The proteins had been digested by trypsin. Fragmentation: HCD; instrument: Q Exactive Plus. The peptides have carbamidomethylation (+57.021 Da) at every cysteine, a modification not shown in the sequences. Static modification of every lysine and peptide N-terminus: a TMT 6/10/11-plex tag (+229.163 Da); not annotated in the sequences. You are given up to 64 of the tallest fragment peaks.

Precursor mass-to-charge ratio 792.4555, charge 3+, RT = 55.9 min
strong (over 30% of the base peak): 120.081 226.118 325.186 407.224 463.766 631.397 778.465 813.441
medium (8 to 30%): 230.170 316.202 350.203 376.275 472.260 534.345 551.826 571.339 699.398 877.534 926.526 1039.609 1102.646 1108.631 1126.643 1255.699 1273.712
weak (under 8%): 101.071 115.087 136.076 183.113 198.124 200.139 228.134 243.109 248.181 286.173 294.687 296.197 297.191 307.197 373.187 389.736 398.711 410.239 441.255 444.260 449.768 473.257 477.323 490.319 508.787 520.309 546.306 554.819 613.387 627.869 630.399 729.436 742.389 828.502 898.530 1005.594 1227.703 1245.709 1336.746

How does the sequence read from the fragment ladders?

With m/z 792.4555 and charge 3+, the precursor has a neutral mass of 2374.345 Da.

y series, C-terminal residue first, counted from water plus a proton (19.018):
y1 376.275: +357.257 = K(+229.16)
y2 477.323: +101.048 = T
y3 534.345: +57.022 = G
y4 631.397: +97.052 = P
y5 778.465: +147.068 = F
y6 877.534: +99.069 = V
y7 1005.594: +128.060 = Q
y8 1102.646: +97.052 = P
y10 1336.746: +234.100 = maybe A + Y, or F + S, or H + P; order not shown
Beyond the last y ion, up to the whole peptide (MH+): 1038.61 = a gap, left open

The b-ion series, read from the N-terminus, with a start of 1.007 (one proton):
b? 571.339: +570.332 = a gap, left open
b? 699.398: +128.059 = Q
b? 813.441: +114.043 = N
b? 926.526: +113.085 = L/I
b? 1039.609: +113.083 = L/I
b? 1126.643: +87.034 = S
b? 1273.712: +147.069 = F

Putting the steps together: <570.332>QNLLSFPQVFPGTK. This is not a full sequence. L stands for leucine or isoleucine, which have the same mass.

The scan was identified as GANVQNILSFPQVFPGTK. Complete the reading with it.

570.332 = [+229.1629]-GANV (calculated 570.333)
The whole peptide comes to 2374.341 Da, against 2374.345 measured.

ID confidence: very strong
Labelled peaks:
immonium Q: 101.07
immonium F: 120.08
internal PQ-CO: 198.12
internal VQ-CO: 200.14
internal PQ: 226.12
internal VQ: 228.13
tag ion: 230.17
internal QN: 243.11
y4-H2O^2: 307.20
y4^2: 316.20
internal PQV: 325.19
internal FPQ: 373.19
y1: 376.28
y5^2: 389.74
y2: 477.32
y3: 534.35
y8^2: 551.83
b4: 571.34
y4-H2O: 613.39
y4: 631.40
b5: 699.40
y5: 778.47
b6: 813.44
y6: 877.53
a7: 898.53
b7: 926.53
y7: 1005.59
b8: 1039.61
y8: 1102.65
b9-H2O: 1108.63
b9: 1126.64
a10: 1245.71
b10-H2O: 1255.70
b10: 1273.71
y10: 1336.75